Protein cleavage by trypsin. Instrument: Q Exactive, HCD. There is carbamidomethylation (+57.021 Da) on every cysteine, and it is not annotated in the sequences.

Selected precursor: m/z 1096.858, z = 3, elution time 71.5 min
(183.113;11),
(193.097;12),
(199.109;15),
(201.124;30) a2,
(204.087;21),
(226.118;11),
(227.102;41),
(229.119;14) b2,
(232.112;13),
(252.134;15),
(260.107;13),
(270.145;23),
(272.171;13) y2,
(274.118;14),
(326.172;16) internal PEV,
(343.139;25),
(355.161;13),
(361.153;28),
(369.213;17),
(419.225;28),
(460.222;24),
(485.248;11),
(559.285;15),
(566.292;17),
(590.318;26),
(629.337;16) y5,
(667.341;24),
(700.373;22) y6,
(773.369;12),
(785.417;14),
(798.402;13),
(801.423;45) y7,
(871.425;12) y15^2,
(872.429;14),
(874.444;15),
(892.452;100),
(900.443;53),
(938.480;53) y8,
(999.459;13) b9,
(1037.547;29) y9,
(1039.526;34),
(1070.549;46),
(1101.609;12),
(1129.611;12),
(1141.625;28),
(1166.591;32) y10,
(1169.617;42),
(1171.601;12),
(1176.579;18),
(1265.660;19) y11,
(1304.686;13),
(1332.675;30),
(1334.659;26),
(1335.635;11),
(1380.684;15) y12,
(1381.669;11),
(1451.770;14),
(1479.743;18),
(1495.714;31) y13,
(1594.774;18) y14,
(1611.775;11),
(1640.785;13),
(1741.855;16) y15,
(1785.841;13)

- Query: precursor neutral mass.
  Computed: 3287.552 Da. Method: (m/z − 1.00728) × 3.

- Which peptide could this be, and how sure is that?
  DISKDDPEVQFSWFVDDVEVHTAQTQPR 99%